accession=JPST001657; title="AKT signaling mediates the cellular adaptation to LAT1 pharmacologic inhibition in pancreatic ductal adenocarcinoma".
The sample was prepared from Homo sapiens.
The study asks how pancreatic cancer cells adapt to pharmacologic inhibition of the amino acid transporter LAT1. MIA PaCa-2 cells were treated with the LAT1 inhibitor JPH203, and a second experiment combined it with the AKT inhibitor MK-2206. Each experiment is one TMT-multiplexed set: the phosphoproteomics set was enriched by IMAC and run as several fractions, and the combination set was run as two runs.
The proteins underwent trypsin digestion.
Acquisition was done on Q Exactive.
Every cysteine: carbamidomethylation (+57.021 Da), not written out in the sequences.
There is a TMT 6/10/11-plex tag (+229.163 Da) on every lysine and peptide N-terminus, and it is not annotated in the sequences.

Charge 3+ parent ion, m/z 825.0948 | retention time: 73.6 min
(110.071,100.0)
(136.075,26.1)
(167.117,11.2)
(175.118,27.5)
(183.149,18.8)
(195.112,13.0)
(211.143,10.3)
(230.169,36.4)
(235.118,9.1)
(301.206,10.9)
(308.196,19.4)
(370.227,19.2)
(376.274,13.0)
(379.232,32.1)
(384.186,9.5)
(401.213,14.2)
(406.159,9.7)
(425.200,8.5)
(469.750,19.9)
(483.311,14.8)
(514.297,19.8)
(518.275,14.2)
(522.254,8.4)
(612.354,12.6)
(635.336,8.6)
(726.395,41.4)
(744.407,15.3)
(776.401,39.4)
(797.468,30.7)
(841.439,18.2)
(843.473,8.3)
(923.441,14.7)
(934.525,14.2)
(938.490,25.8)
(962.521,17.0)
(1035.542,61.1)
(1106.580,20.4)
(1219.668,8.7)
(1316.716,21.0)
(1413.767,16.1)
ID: AS[+79.9663]LENVHPPIAPPPTEIPER (almost certain, 99%)
Theoretical neutral mass: 2472.2617 Da
Share of listed intensity explained: 81%
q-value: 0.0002
Protein's organism: Homo sapiens
Ions assigned: 175.12 is y1; 401.21 is y3; 514.30 is y4; 841.44 is y7; 938.49 is y8; 469.75 is y8 2+; 1035.54 is y9; 518.28 is y9 2+; 1106.58 is y10; 1219.67 is y11; 1316.72 is y12; 1413.77 is y13; 301.21 is b1; 923.44 is b6; 384.19 is y3-NH3; 370.23 is b2-H3PO4; 483.31 is b3-H3PO4; 612.35 is b4-H3PO4; 726.40 is b5-H3PO4; 962.52 is b7-H3PO4; 167.12 is int PP-CO; 183.15 is int PI-CO; 195.11 is int PP; 211.14 is int PI; 235.12 is int HP; 308.20 is int PPI; 379.23 is int PPIA; 425.20 is int PPTE; 522.25 is int PPPTE; 635.34 is int PPPTEI; 110.07 is imm(H); 230.17 is whole tag